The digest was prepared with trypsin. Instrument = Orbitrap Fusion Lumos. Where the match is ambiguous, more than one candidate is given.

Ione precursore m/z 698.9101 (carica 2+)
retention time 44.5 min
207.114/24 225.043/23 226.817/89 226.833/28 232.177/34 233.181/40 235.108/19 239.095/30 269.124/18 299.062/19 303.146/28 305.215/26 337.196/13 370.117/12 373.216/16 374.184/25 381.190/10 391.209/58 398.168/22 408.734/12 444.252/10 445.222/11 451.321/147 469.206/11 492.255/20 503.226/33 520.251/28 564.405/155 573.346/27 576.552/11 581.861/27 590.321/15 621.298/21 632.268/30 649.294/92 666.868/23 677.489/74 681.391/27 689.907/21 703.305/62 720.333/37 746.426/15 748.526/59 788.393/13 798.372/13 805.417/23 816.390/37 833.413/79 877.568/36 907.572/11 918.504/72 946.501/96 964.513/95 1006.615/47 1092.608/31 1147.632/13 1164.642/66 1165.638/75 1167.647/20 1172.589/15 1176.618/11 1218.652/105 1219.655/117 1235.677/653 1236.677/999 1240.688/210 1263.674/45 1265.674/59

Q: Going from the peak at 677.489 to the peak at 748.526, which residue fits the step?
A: Observed difference: 71.037. Matching residue: alanine (A). Residue mass: 71.037.

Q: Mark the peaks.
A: 451.321 y1+ +K[+304.2071], 564.405 y2+ +I, 677.489 y3+ +I, 748.526 y4+ +A, 877.568 y5+ +E, 1006.615 y6+ +E, 581.861 y7++ +R, 235.108 b2+ +AY, 391.209 b3+ +R, 520.251 b4+ +E, 649.294 b5+ +E, 720.333 b6+ +A, 833.413 b7+ +I, 946.501 b8+ +I, 573.346 y7-NH3++, 374.184 b3-NH3+, 503.226 b4-NH3+, 632.268 b5-NH3+, 703.305 b6-NH3+, 816.390 b7-NH3+, 207.114 a2+, 492.255 a4+, 621.298 a5+, 805.417 a7+, 918.504 a8+, 689.907 p-H2O++, 305.215 whole tag

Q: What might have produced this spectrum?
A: AYREEAIIK[+304.2071]
Reliability: 99%